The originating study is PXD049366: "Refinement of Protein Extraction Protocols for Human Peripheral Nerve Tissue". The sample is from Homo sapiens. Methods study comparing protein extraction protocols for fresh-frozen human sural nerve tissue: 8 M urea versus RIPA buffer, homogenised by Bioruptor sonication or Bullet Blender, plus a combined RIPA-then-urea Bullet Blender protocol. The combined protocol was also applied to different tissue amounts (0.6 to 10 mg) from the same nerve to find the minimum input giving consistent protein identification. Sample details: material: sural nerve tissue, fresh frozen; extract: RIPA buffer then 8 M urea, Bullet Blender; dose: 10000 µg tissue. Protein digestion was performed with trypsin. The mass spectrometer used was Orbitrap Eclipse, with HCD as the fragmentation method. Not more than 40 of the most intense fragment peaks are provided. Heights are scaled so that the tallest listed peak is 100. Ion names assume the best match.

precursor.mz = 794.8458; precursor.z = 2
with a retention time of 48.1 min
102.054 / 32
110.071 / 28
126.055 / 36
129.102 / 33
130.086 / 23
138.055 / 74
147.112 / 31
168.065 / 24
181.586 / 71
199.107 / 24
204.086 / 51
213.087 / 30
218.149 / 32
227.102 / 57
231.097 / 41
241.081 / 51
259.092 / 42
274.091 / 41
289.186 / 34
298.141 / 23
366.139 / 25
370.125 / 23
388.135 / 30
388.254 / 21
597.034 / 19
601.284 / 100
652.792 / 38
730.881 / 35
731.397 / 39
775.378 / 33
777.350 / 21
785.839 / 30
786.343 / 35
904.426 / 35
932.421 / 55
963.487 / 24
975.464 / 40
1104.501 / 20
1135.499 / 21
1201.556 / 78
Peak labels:
- 102.054: a1
- 129.102: y1-H2O
- 130.086: y1-NH3
- 147.112: y1
- 199.107: internal-EP-CO
- 218.149: y2
- 227.102: internal-EP
- 231.097: a2
- 241.081: b2-H2O
- 259.092: b2
- 289.186: y3
- 298.141: internal-PEA
- 370.125: b3-H2O
- 388.135: b3
- 388.254: y4
- 601.284: y11^2
- 775.378: y7
- 785.839: precursor-H2O^2
- 786.343: precursor-NH3^2
- 904.426: y8
- 975.464: y9
- 1104.501: y10
- 1201.556: y11
Proposed peptides: {"EEEPEAEEEEVAAK": "99%"}
Formula: C65H101N15O31; Calculated monoisotopic mass: 1587.6788 Da; Mass error: -1.1 ppm; Source protein: Neurofilament medium polypeptide (NEFM, P07197); Taxon: Homo sapiens; Observed mass: 1587.677 Da; Order not fixed by the main ion series: none